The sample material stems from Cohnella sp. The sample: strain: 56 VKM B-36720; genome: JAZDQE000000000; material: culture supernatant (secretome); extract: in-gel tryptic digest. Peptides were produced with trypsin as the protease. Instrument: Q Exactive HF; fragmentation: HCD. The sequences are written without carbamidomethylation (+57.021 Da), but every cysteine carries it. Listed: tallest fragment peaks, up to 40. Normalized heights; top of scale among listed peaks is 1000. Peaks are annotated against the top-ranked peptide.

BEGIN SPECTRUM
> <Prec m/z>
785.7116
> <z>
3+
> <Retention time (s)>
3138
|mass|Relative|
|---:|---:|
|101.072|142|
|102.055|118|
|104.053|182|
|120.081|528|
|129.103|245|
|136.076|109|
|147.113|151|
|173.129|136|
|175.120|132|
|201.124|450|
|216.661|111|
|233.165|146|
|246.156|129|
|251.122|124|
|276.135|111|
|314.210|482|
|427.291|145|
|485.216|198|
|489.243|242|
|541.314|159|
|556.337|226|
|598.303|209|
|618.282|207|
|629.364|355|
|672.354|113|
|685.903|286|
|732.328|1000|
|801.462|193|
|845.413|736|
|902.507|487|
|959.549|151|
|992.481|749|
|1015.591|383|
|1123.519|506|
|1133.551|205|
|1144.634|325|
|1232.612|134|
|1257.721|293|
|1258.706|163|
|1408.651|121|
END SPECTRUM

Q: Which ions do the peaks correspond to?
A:
175.120 y1+ +R
246.156 y2+ +A
489.243 y4+ +NE
618.282 y5+ +E
732.328 y6+ +N
845.413 y7+ +I
992.481 y8+ +F
1123.519 y9+ +M
1408.651 y12+ +GEV
541.314 b5+
672.354 b6+ +M
1133.551 b10+
1232.612 b11+ +V
276.135 int(FQ)
101.072 imm Q
102.055 imm E
104.053 imm M
120.081 imm F

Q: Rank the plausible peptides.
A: ANKVQMFQGEVMFINENEAR (99%)

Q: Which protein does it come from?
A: Dihydrolipoyl dehydrogenase (DFP98_109115, A0A3D9JTV7, Cohnella phaseoli), residues 109 to 128 (other genes whose proteins hold it: 1).

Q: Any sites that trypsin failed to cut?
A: 1 (after K3).

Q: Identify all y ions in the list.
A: y1, y2, y4, y5, y6, y7, y8, y9 and y12.

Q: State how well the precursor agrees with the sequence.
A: The calculated m/z is 785.7122, so the error is -0.7 ppm.